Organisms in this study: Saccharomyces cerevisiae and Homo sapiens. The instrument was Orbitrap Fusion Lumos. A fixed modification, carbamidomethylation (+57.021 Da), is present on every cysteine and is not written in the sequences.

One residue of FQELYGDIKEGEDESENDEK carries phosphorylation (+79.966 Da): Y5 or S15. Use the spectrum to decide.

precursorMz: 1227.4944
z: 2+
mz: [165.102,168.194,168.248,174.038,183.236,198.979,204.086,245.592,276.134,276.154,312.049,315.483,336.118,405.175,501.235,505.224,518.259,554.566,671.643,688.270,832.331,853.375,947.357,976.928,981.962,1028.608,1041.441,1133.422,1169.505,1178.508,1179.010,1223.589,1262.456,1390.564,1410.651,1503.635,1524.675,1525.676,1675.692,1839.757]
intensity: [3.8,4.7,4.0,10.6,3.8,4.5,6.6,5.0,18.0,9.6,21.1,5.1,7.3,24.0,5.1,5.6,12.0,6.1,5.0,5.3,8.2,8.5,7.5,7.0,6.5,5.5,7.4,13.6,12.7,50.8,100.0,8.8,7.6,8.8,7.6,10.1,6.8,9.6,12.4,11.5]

There is a fit between b7 at 853.375, b10 at 1223.589 and b13 at 1524.675 and S15, and none between b7 at 853.375, b10 at 1223.589 and b13 at 1524.675 and Y5. So it is S15: FQELYGDIKEGEDES(+79.97)ENDEK.

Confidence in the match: very strong
Assignments:
* 1179.010 = parent-H3PO4++ M+1
* 1178.508 = parent-H3PO4++
* 405.175 = b3
* 276.134 = b2
* 1133.422 = y10-H3PO4
* 1675.692 = y15-H3PO4
* 518.259 = b4
* 1503.635 = y13-H3PO4
* 1525.676 = b13 M+1
* 276.154 = y2
* 1390.564 = y12-H3PO4
* 1223.589 = b10
* 853.375 = b7
* 832.331 = y7-H3PO4
* 1262.456 = y11-H3PO4
* 947.357 = y8-H3PO4
* 336.118 = int YGD
* 1524.675 = b13
* 505.224 = y4
* 501.235 = b4-NH3